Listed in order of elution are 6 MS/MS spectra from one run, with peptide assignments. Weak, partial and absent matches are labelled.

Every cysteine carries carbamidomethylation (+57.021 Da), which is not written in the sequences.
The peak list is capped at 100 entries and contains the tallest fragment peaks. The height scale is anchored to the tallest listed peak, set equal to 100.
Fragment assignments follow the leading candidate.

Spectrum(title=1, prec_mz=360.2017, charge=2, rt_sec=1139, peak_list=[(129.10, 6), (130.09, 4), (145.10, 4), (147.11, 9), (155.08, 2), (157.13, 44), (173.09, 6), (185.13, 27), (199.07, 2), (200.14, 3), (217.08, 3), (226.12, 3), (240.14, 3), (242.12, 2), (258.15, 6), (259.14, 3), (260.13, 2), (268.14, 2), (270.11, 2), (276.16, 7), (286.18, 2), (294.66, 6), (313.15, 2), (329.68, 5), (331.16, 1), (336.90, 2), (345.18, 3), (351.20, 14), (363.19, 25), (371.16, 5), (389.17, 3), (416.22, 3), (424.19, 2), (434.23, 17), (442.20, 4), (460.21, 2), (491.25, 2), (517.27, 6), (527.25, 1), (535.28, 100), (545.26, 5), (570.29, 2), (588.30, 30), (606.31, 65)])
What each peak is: {"y1": 147.11, "y2": 276.16, "y3": 363.19, "y4": 434.23, "y5": 535.28, "y5^2+": 268.14, "y6": 606.31, "b2": 185.13, "b3": 286.18, "y1-18": 129.10, "y1-17": 130.09, "y2-18": 258.15, "y3-18": 345.18, "y4-18": 416.22, "y5-18": 517.27, "y5-18^2+": 259.14, "y6-18": 588.30, "y6-18^2+": 294.66, "a2": 157.13, "p-18^2+": 351.20, "internal-AT-28": 145.10, "internal-AT-18": 155.08, "internal-AT": 173.09, "internal-SE-18": 199.07, "internal-SE": 217.08, "internal-TAS-18": 242.12, "internal-TAS": 260.13, "internal-ATAS": 331.16, "internal-TASE": 389.17}
ID: LATASEK - 0.80; else IATASEK - 0.15

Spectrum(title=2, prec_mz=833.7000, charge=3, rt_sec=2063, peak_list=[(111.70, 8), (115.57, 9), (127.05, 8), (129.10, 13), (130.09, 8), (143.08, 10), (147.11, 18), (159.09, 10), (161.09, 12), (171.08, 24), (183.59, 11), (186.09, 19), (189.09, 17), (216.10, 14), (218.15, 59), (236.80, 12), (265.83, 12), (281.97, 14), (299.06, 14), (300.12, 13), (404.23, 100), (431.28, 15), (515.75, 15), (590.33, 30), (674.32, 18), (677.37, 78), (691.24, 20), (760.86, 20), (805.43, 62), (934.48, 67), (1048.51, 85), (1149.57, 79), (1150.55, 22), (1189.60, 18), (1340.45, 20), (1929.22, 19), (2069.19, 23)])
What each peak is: {"y1": 147.11, "y2": 218.15, "y3": 404.23, "y5": 590.33, "y6": 677.37, "y7": 805.43, "y8": 934.48, "y9": 1048.51, "y10": 1149.57, "b2": 189.09, "b6": 691.24, "y1-18": 129.10, "y1-17": 130.09, "y12-17^2+": 674.32, "b2-18": 171.08, "b3-18": 300.12, "a2": 161.09, "internal-QG": 186.09, "internal-SQ": 216.10, "Imm-W": 159.09}
ID: STEEEDQGSATSQTNEQSSVWAK - 0.99
Elemental formula: C100H155N29O46; Cleavages seen: 11 of 22; Protein: Trinucleotide repeat-containing gene 6A protein (TNRC6A, Q8NDV7)

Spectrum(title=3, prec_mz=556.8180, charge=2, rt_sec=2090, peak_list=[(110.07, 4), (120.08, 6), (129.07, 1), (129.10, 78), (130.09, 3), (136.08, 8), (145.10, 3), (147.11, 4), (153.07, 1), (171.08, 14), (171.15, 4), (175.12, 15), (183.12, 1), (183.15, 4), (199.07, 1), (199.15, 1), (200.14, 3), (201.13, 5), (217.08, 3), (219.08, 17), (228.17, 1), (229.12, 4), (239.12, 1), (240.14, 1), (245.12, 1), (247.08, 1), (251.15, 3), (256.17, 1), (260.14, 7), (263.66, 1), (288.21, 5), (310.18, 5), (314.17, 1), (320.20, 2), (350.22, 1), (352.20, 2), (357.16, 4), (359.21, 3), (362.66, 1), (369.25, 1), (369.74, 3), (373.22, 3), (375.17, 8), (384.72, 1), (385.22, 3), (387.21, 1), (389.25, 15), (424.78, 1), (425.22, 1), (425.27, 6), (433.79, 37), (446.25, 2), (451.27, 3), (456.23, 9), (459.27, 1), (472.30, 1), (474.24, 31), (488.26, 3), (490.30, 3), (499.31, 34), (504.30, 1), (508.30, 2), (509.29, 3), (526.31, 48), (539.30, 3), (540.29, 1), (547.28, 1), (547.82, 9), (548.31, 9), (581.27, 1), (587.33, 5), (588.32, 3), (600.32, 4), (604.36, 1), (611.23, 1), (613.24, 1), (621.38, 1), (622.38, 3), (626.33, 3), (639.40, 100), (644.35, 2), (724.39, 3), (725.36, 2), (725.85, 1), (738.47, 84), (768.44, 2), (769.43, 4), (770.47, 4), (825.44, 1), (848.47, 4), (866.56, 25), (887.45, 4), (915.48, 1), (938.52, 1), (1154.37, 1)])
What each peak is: {"y1": 175.12, "y2": 288.21, "y3": 389.25, "y4": 526.31, "y4^2+": 263.66, "y5": 639.40, "y5^2+": 320.20, "y6": 738.47, "y6^2+": 369.74, "y7": 866.56, "y7^2+": 433.79, "y8^2+": 499.31, "b2": 247.08, "b3": 375.17, "b4": 474.24, "b5": 587.33, "b6": 724.39, "b7": 825.44, "b8": 938.52, "y4-18": 508.30, "y4-17": 509.29, "y5-17": 622.38, "y7-18^2+": 424.78, "y7-17^2+": 425.27, "y8-18^2+": 490.30, "b3-18": 357.16, "b4-18": 456.23, "a2": 219.08, "a4": 446.25, "p-18^2+": 547.82, "p-17^2+": 548.31, "internal-KV": 228.17, "internal-HT": 239.12, "internal-LH": 251.15, "internal-MK": 260.14, "internal-VLH": 350.22, "internal-LHT": 352.20, "internal-MKV": 359.21, "internal-VLHT": 451.27, "internal-MKVL": 472.30, "Imm-H": 110.07}
ID: DMKVLHTIR - 0.99
Elemental formula: C48H85N15O13S; Cleavages seen: 8 of 8; Protein: WD repeat domain phosphoinositide-interacting protein 2 (WIPI2, Q9Y4P8)

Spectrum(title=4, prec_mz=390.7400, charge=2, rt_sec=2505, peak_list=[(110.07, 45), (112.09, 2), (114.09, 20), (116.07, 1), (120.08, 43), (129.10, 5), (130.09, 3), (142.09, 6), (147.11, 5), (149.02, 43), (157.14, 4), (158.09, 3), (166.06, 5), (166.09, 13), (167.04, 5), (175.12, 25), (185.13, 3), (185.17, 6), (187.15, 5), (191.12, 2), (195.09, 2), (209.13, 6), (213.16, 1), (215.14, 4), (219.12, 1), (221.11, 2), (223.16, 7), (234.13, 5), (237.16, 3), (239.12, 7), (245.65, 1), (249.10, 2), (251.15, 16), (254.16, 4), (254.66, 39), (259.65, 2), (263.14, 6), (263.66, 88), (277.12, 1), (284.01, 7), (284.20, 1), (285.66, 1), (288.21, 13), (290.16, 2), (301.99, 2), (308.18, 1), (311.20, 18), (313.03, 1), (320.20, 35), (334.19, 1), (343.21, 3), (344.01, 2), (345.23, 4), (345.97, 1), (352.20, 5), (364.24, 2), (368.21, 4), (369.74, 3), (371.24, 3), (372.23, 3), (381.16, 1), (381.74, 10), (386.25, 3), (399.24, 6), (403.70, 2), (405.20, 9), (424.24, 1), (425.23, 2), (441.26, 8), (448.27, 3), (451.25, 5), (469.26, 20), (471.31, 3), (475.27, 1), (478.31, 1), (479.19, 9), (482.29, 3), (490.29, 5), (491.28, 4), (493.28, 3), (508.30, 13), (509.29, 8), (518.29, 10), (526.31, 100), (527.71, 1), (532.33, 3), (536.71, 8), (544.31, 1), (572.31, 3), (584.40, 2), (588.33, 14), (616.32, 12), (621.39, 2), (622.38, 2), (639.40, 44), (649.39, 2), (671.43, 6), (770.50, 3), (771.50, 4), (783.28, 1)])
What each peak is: {"y1": 175.12, "y2": 288.21, "y4": 526.31, "y4^2+": 263.66, "y5": 639.40, "y5^2+": 320.20, "b1": 142.09, "b4": 493.28, "y1-17": 158.09, "y3-18": 371.24, "y3-17": 372.23, "y4-18": 508.30, "y4-17": 509.29, "y4-18^2+": 254.66, "y5-18": 621.39, "y5-18^2+": 311.20, "b2-18": 237.16, "b4-18": 475.27, "a1": 114.09, "a3": 364.24, "p-18^2+": 381.74, "internal-TI-28": 187.15, "internal-TI": 215.14, "internal-HT-18": 221.11, "internal-LH-28": 223.16, "internal-HT": 239.12, "internal-LH": 251.15, "internal-LHT-18": 334.19, "internal-LHT": 352.20, "Imm-H": 110.07, "Imm-R-17": 112.09}
ID: (+42.01)-VLHTIR - 0.40; else (+42.01)-VLHTLR - 0.40; else other - 0.20

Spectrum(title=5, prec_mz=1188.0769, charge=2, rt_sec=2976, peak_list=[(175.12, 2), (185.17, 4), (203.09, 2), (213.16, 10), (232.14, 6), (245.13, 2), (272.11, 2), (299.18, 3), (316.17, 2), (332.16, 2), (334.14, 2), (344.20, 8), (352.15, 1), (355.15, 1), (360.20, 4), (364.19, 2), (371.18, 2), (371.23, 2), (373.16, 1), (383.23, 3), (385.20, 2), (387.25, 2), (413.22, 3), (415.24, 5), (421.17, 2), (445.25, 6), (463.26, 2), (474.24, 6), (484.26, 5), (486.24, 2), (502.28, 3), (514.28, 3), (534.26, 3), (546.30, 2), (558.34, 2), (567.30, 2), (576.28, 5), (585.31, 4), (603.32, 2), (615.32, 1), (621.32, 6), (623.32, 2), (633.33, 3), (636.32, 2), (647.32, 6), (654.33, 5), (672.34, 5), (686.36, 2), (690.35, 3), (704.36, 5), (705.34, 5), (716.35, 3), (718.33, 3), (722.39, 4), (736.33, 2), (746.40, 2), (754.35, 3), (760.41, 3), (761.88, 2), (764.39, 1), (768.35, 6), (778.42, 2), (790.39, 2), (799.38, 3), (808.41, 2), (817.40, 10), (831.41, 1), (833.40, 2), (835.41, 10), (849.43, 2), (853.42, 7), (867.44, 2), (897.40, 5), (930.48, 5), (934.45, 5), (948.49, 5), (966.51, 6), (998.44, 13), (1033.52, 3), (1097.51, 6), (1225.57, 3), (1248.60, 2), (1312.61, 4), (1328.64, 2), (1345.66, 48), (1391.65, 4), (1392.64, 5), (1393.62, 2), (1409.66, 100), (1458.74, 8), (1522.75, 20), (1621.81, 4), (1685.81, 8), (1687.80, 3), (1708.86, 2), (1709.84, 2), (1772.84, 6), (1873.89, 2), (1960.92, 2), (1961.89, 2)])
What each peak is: {"y1": 175.12, "y2": 232.14, "y3": 360.20, "y4": 474.24, "y5": 621.32, "y6": 768.35, "y7": 897.40, "y8": 998.44, "y9": 1097.51, "y10": 1225.57, "y11": 1312.61, "y12": 1409.66, "y12^2+": 705.34, "y13": 1522.75, "y13^2+": 761.88, "y14": 1685.81, "y15": 1772.84, "y16": 1873.89, "y17": 1960.92, "b2": 213.16, "b3": 344.20, "b4": 415.24, "b5": 502.28, "b6": 603.32, "b7": 690.35, "b8": 853.42, "b9": 966.51, "y7-64": 833.40, "y8-64": 934.45, "y9-64": 1033.52, "y11-64": 1248.60, "y12-64": 1345.66, "y12-18": 1391.65, "y12-17": 1392.64, "y13-64": 1458.74, "y14-64": 1621.81, "b5-18": 484.26, "b6-18": 585.31, "b7-18": 672.34, "b8-18": 835.41, "b9-18": 948.49, "a2": 185.17, "a4": 387.25, "internal-MA": 203.09, "internal-LM": 245.13, "internal-LMA": 316.17, "internal-TSY-18": 334.14, "internal-TSY": 352.15, "internal-SYL": 364.19}
ID: VLMASTSYLPSQVTEM(+15.99)FNQGR - 0.99
Elemental formula: C102H163N27O34S2; Cleavages seen: 19 of 20; Protein: WD repeat domain phosphoinositide-interacting protein 2 (WIPI2, Q9Y4P8)

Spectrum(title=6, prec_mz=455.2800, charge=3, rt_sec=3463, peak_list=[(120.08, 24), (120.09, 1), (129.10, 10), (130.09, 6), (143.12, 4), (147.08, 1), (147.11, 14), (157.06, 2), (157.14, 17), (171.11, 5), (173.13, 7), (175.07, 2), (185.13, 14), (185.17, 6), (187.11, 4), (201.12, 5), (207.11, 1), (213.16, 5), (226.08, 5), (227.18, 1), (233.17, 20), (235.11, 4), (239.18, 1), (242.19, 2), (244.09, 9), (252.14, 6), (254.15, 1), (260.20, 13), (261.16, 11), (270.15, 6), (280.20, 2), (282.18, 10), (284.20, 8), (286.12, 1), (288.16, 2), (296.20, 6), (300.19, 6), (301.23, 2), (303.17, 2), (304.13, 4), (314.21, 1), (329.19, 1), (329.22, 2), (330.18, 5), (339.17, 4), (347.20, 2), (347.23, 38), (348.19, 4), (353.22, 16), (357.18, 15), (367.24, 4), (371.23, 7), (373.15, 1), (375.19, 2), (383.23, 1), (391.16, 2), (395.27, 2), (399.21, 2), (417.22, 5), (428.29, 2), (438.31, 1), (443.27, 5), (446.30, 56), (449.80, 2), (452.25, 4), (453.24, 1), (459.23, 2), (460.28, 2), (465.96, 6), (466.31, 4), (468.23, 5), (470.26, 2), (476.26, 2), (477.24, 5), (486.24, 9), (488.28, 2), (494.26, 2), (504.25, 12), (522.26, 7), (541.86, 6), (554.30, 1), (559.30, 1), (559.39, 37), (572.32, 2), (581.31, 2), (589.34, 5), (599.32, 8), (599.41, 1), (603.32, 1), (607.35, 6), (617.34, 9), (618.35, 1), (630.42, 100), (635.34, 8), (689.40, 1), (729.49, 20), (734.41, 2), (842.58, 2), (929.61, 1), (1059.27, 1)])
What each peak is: {"y1": 147.11, "y2": 260.20, "y3": 347.23, "y4": 446.30, "y5": 559.39, "y5^2+": 280.20, "y6": 630.42, "y7": 729.49, "y8": 842.58, "y9": 929.61, "b2": 261.16, "b3": 348.19, "b5": 522.26, "b6": 635.34, "b7": 734.41, "y1-18": 129.10, "y1-17": 130.09, "y2-18": 242.19, "y3-18": 329.22, "y4-18": 428.29, "b3-18": 330.18, "b4-18": 417.22, "b5-18": 504.25, "b6-18": 617.34, "a2": 233.17, "a5": 494.26, "a6": 607.35, "internal-VA-28": 143.12, "internal-SS-28": 147.08, "internal-SS-18": 157.06, "internal-AI-28": 157.14, "internal-VA": 171.11, "internal-SL-28": 173.13, "internal-SS": 175.07, "internal-AI": 185.13, "internal-LV-28": 185.17, "internal-VS": 187.11, "internal-SL": 201.12, "internal-FS-28": 207.11, "internal-LV": 213.16, "internal-FS": 235.11, "internal-SSL-18": 270.15, "internal-SLV-18": 282.18, "internal-LVA": 284.20, "internal-SSL": 288.16, "internal-SLV": 300.19, "internal-SLVA": 371.23, "internal-SSSL": 375.19, "Imm-F": 120.08}
ID: LFSSSLVAIVSLK - 0.99
Elemental formula: C64H110N14O18; Cleavages seen: 11 of 12; Protein: WD repeat domain phosphoinositide-interacting protein 2 (WIPI2, Q9Y4P8)

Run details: The sample under study is from Homo sapiens. The enzyme used for digestion was trypsin. Fragmentation = HCD.